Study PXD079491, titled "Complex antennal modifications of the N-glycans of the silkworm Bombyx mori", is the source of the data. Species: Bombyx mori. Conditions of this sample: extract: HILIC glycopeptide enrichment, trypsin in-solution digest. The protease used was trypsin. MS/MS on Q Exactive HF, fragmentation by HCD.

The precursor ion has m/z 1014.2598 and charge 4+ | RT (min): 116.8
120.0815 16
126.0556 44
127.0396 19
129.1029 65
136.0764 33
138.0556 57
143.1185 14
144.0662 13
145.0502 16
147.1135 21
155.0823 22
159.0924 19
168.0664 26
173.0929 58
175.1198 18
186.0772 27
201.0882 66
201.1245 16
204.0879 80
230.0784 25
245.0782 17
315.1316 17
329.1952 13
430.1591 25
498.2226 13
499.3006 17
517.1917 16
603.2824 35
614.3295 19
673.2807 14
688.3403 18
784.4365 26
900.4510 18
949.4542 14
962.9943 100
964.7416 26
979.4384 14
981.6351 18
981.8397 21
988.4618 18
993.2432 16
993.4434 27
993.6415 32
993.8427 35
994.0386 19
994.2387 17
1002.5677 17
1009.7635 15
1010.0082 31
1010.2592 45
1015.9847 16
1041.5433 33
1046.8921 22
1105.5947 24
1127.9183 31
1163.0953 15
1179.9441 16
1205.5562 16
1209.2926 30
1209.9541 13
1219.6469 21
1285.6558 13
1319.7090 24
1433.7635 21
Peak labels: b2 201.09, y1-H2O 129.10, a2 173.09, prec-NH3(4+) 13C 1010.26, y19(2+) 1041.54, prec-NH3(4+) 1010.01, y31(3+) 1127.92, b4 430.16, y24(2+) 1319.71, y20(2+) 1105.59, y26(2+) 1433.76, y22(2+) 1219.65, y1 147.11, y16(2+) 900.45, b3 315.13, b5 517.19, y33(3+) 1179.94, y21(2+) 1163.10, prec-H2O(4+) 1009.76, b7 673.28
Possible peptides:
1. AENDSGVDEATVEVTVLDKPGKPEGPLEVSDVH(+57.02)AEHVK | 0.15
2. AENDSGVDEATVEVTVLDKPGKPEGPLEVSDVHAEH(+57.02)VK | 0.15